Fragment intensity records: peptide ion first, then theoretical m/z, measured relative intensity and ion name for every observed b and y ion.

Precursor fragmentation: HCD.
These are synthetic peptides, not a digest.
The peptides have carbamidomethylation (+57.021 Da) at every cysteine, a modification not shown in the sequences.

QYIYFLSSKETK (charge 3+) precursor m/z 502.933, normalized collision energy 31
147.113 6 <y1>
248.160 25 <y2>
292.129 5 <b2>
296.669 3 <y5^2+>
340.185 13 <y6^2+>
377.203 8 <y3>
396.727 15 <y7^2+>
405.213 4 <b3>
470.261 32 <y8^2+>
505.298 7 <y4>
551.793 40 <y9^2+>
568.277 3 <b4>
592.330 24 <y5>
608.335 9 <y10^2+>
679.362 100 <y6>
680.843 2 <b11^2+>
792.446 60 <y7>
939.515 28 <y8>
1102.578 9 <y9>

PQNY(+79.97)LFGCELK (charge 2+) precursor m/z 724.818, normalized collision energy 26
147.113 32 <y1>
226.119 78 <b2>
260.197 41 <y2>
340.162 19 <b3>
389.239 13 <y3>
549.270 10 <y4>
583.191 31 <b4>
606.292 62 <y5>
612.262 3 <y9^2+>
676.291 36 <y10^2+>
696.275 46 <b5>
753.360 61 <y6>
843.344 30 <b6>
866.444 30 <y7>
900.365 10 <b7>
1060.396 9 <b8>
1109.474 18 <y8>
1189.438 33 <b9>
1223.517 100 <y9>
1302.522 14 <b10>
1351.575 3 <y10>

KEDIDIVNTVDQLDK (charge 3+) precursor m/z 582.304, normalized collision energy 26
147.113 5 <y1>
258.145 2 <b2>
262.140 6 <y2>
301.145 1 <b5^2+>
357.687 1 <b6^2+>
359.193 2 <y6^2+>
373.172 1 <b3>
375.224 5 <y3>
407.221 4 <b7^2+>
409.716 2 <y7^2+>
466.738 2 <y8^2+>
486.256 8 <b4>
503.282 6 <y4>
514.767 6 <b9^2+>
601.283 32 <b5>
618.309 47 <y5>
714.367 100 <b6>
717.378 31 <y6>
742.386 6 <b13^2+>
813.435 29 <b7>
818.425 23 <y7>
927.478 9 <b8>
932.468 47 <y8>
1028.526 4 <b9>
1031.537 3 <y9>

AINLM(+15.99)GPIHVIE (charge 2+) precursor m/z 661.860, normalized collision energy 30
148.060 78 <y1>
185.128 61 <b2>
261.145 39 <y2>
299.171 97 <b3>
412.255 29 <b4>
482.258 22 <b9^2+>
497.272 22 <y4>
531.792 20 <b10^2+>
559.291 12 <b5>
569.800 17 <y10^2+>
588.334 15 <b11^2+>
707.409 12 <y6>
764.430 100 <y7>
911.466 83 <y8>
963.508 10 <b9>
1024.550 32 <y9>
1062.576 17 <b10>
1138.593 54 <y10>

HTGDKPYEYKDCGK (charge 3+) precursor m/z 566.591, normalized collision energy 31
147.113 11 <y1>
204.134 10 <y2>
239.114 50 <b2>
318.659 8 <b6^2+>
364.165 60 <y3>
385.679 15 <y6^2+>
400.190 11 <b7^2+>
411.162 23 <b4>
450.200 3 <y7^2+>
464.712 13 <b8^2+>
479.192 27 <y4>
531.732 3 <y8^2+>
539.257 21 <b5>
546.243 11 <b9^2+>
580.258 44 <y9^2+>
607.287 26 <y5>
610.291 5 <b10^2+>
636.310 3 <b6>
644.306 35 <y10^2+>
667.804 21 <b11^2+>
701.819 3 <y11^2+>
730.330 66 <y12^2+>
747.820 5 <b12^2+>
770.350 47 <y6>
776.330 16 <b13^2+>
780.854 100 <y13^2+>
799.373 2 <b7>
899.393 27 <y7>
928.416 5 <b8>
1062.456 18 <y8>
1091.479 3 <b9>
1159.509 40 <y9>

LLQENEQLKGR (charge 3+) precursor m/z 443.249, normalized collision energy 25
227.175 18 <b2>
232.140 7 <y2>
355.234 2 <b3>
360.235 4 <y3>
365.714 2 <y6^2+>
422.735 9 <y7^2+>
473.319 4 <y4>
487.257 27 <y8^2+>
551.286 100 <y9^2+>
601.378 3 <y5>
607.828 40 <y10^2+>
730.421 2 <y6>
844.464 5 <y7>
973.506 2 <y8>

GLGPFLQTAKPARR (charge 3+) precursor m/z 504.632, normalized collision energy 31
171.113 13 <b2>
175.119 7 <y1>
228.134 4 <b3>
250.159 2 <y4^2+>
400.248 6 <y7^2+>
464.278 20 <y8^2+>
499.310 7 <y4>
520.820 29 <y9^2+>
585.340 2 <b6>
594.354 33 <y10^2+>
642.880 25 <y11^2+>
671.391 100 <y12^2+>

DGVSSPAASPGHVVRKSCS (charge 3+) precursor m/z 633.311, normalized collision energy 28
173.056 5 <b2>
272.124 19 <b3>
359.156 6 <b4>
446.188 3 <b5>
563.793 6 <y10^2+>
607.309 6 <y11^2+>
642.828 7 <y12^2+>
678.346 6 <y13^2+>
726.872 100 <y14^2+>
736.377 1 <y6>
770.388 28 <y15^2+>
813.904 77 <y16^2+>
835.445 1 <y7>
863.439 1 <y17^2+>
1126.579 4 <y10>